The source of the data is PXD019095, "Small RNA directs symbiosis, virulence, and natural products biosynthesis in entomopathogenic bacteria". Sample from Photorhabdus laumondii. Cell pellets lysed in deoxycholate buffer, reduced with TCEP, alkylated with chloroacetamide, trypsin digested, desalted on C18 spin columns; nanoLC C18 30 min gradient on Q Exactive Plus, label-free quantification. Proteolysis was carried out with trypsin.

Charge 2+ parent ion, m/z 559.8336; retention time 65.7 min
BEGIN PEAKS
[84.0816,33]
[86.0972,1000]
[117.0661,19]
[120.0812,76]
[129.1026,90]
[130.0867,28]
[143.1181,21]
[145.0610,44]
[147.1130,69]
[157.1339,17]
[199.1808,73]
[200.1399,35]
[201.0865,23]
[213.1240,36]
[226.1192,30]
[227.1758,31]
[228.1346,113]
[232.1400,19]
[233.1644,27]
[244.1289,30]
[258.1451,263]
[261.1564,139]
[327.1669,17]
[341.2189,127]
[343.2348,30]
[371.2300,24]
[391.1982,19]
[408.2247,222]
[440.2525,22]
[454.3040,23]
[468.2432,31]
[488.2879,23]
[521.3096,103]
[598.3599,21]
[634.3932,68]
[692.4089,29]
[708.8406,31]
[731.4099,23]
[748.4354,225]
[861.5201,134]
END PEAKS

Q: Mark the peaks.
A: 86.10 [immonium L/I] | 258.15 [b(3)] | 748.44 [y(6)] | 408.22 [y(3)] | 261.16 [y(2)] | 861.52 [y(7)] | 341.22 [int. LIN] | 228.13 [int. IN] | 521.31 [y(4)] | 129.10 [y(1)-H2O] | 120.08 [immonium F] | 199.18 [int. LI-CO] | 147.11 [y(1)] | 634.39 [y(5)] | 145.06 [b(2)] | 200.14 [int. IN-CO] | 84.08 [immonium K-NH3] | 468.24 [b(5)-NH3] | 227.18 [int. LI] | 244.13 [y(2)-NH3] | 343.23 [a(4)] | 130.09 [y(1)-NH3] | 371.23 [b(4)] | 731.41 [y(6)-NH3] | 454.30 [int. LINL] | 488.29 [int. NLIF] | 598.36 [b(6)] | 117.07 [a(2)] | 391.20 [y(3)-NH3]

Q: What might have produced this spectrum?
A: SGLINLIFNK
Conf.: very strong
Other candidates: none

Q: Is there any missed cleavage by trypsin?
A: Missed cleavages: none.

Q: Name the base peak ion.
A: Peak m/z 86.0972 -> immonium L/I: the immonium ion of leucine or isoleucine.

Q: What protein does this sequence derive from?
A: Transposase, IS5 ssgr, IS427 family (ISPlu7D_orfA, Q7M7D3), residues 73 to 82.

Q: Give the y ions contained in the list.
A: y1, y2, y3, y4, y5, y6 and y7.